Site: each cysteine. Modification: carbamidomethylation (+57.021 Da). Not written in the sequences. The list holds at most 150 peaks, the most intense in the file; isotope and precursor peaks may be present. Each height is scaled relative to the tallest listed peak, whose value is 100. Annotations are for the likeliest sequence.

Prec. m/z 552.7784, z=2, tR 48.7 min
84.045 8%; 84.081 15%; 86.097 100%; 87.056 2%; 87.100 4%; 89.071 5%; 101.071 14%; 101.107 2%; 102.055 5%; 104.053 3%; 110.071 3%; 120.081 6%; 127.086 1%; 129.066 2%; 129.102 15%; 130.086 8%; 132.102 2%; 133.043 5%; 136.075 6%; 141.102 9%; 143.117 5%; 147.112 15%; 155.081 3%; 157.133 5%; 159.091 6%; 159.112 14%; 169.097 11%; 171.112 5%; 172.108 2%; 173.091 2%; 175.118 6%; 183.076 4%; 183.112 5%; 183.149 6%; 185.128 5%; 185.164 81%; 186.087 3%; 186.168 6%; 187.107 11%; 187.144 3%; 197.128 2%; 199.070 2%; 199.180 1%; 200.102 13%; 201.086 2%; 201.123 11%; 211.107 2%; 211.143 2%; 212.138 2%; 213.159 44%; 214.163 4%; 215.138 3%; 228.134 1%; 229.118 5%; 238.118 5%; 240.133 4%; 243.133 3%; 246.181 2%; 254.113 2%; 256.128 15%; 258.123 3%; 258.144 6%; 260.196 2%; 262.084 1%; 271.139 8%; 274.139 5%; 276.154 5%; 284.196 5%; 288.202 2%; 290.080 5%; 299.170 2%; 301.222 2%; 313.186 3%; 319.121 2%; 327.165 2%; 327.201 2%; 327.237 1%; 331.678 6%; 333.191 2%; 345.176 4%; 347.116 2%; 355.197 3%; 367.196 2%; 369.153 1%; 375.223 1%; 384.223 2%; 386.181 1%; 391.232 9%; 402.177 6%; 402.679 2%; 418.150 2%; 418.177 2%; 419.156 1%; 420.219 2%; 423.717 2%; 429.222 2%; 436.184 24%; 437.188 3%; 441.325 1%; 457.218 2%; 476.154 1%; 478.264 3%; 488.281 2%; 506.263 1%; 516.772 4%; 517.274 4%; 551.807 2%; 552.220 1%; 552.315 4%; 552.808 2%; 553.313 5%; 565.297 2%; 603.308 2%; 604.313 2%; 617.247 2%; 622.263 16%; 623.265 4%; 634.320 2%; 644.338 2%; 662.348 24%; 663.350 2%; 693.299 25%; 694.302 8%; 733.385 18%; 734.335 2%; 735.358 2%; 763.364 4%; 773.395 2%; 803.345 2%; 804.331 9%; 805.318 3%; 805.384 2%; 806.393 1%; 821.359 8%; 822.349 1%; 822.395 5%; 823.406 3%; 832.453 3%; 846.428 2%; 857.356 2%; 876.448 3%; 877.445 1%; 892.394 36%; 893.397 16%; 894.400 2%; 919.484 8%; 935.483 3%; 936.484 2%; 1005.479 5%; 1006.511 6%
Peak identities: 147.112 = y1 | 276.154 = y2 | 436.184 = y3 | 622.263 = y4 | 693.299 = y5 | 821.359 = y6 | 892.394 = y7 | 1005.479 = y8 | 213.159 = b2 | 284.196 = b3 | 129.102 = y1-H2O | 130.086 = y1-NH3 | 258.144 = y2-H2O | 418.177 = y3-H2O | 803.345 = y6-H2O | 804.331 = y6-NH3 | 402.177 = y6-H2O²⁺ | 185.164 = a2 | 157.133 = int LA-CO | 172.108 = int AQ-CO | 185.128 = int LA | 200.102 = int AQ | 258.123 = int AW | 262.084 = int CE-CO | 271.139 = int AQA | 290.080 = int CE | 313.186 = int LAQ | 319.121 = int WC-CO | 347.116 = int WC | 384.223 = int LAQA | 386.181 = int QAW | 418.150 = int AWC | 457.218 = int AQAW | 84.045 = imm E-H2O | 84.081 = imm K-NH3 | 86.097 = imm L/I | 101.071 = imm Q | 101.107 = imm K | 102.055 = imm E | 133.043 = imm C(cam) | 159.091 = imm W | 87.100 = imm L/I isotope | 186.168 = a2 isotope | 214.163 = b2 isotope | 402.679 = y6-H2O²⁺ isotope | 437.188 = y3 isotope | 623.265 = y4 isotope | 694.302 = y5 isotope | 893.397 = y7 isotope | 894.400 = y7 2nd isotope
Putative peptide: VLAQAWCEK
Confidence: almost certain, 99%
Theoretical neutral mass: 1103.5434 Da
Mass error: -1.0 ppm
Intensity explained: 60%
Bond coverage: 8 of 8
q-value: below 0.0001
From protein: N-acetylneuraminate lyase (npl, A0A671X4G8)
Position in protein: 69-77
Taxon: Sparus aurata
Measured neutral mass: 1103.542 Da
Order not fixed by the main ion series: none
Probably mixed in: VSSVAPSSPFK, 2+, precursor 553.30. Ions: 187.107 = b2 | 274.139 = b3 | 391.232 = y3 | 478.264 = y4 | 565.297 = y5 | 662.348 = y6 | 733.385 = y7 | 832.453 = y8 | 919.484 = y9 | 1006.511 = y10

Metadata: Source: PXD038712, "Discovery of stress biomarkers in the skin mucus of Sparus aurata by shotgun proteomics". The sample derives from Sparus aurata. Sample details: material: skin mucus; treatment: hypoxia. Protease for the digest: trypsin. Mass spectrometer used: Q Exactive.